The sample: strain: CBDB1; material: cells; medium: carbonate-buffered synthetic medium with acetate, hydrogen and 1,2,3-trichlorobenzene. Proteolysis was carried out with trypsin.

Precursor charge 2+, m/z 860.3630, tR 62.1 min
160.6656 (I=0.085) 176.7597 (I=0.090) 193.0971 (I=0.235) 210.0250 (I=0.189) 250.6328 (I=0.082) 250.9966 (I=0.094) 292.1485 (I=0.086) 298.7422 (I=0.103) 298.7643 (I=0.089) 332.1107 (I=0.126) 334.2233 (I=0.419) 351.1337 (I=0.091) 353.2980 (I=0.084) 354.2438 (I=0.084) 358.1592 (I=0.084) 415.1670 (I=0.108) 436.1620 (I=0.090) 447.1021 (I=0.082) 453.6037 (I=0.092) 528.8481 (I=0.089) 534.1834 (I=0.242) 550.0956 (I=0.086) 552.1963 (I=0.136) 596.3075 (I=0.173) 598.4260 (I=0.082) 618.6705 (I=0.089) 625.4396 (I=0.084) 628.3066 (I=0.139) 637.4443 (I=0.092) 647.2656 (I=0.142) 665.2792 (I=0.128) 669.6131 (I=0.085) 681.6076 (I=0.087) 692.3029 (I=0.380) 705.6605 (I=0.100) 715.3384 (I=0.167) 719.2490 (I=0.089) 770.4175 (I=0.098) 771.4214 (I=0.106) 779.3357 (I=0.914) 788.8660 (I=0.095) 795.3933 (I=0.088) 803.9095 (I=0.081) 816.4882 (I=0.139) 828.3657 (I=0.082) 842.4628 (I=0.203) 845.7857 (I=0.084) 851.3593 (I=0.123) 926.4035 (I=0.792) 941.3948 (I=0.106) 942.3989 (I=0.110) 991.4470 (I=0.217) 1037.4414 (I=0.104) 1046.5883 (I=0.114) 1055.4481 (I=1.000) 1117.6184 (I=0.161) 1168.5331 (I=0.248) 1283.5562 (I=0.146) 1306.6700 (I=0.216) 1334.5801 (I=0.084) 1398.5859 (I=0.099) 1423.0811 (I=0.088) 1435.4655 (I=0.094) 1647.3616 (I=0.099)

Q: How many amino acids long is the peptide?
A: Residues: 15.

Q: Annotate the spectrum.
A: 193.0971 a2 | 332.1107 internal-TDD | 358.1592 internal-DIE | 534.1834 b5-H2O | 552.1963 b5 | 628.3066 y6-CH4SO | 647.2656 b6-H2O | 665.2792 b6 | 692.3029 y6 | 715.3384 y7-CH4SO | 779.3357 y7 | 828.3657 prec-CH4SO²⁺ | 851.3593 prec-H2O²⁺ | 926.4035 y8 | 941.3948 b8 | 942.3989 b8+i | 991.4470 y9-CH4SO | 1037.4414 y9-H2O | 1055.4481 y9 | 1168.5331 y10 | 1283.5562 y11 | 1334.5801 y12-CH4SO | 1398.5859 y12

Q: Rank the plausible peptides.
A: GYTDDIEFSPM[Oxidation]DASR, confident

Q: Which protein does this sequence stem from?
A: 2-isopropylmalate synthase (leuA, A0A916KMD5), residues 130 to 144.

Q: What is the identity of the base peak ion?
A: Peak m/z 1055.4481 -> y9: the last 9 residues (EFSPMDASR), charge 1+.

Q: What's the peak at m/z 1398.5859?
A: For m/z 1398.5859, the assignment is y12: the last 12 residues (DDIEFSPMDASR), charge 1+.

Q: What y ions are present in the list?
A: y6, y7, y8, y9, y10, y11 and y12.